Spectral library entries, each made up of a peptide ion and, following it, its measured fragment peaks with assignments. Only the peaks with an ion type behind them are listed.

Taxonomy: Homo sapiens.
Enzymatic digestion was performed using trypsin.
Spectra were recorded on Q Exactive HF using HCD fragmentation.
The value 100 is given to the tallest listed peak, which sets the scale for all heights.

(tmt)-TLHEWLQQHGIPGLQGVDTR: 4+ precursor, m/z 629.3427
110.072 88 Imm-H
155.082 22 internal PG
158.093 7 y1-NH3
159.092 21 Imm-W
175.119 20 y1
195.088 10 internal HG
230.170 15 intact tag
242.150 5 internal LQ
259.140 7 y2-NH3
268.166 8 internal GIP
276.167 100 y2
291.184 16 b3^2
331.218 12 b1
355.705 22 b4^2
391.194 6 y3
444.302 38 b2
448.745 27 b5^2
487.260 7 b10^3
505.287 21 b6^2
547.284 18 y5
553.366 6 a3
569.317 18 b7^2
581.361 20 b3
633.346 13 b8^2
658.315 8 y6-NH3
675.342 9 y6
710.403 31 b4
730.386 16 b10^2
788.427 5 y7
845.448 14 y8
896.483 12 b5
942.501 32 y9
1009.568 12 b6
1137.626 9 b7
Certainty: high, 99%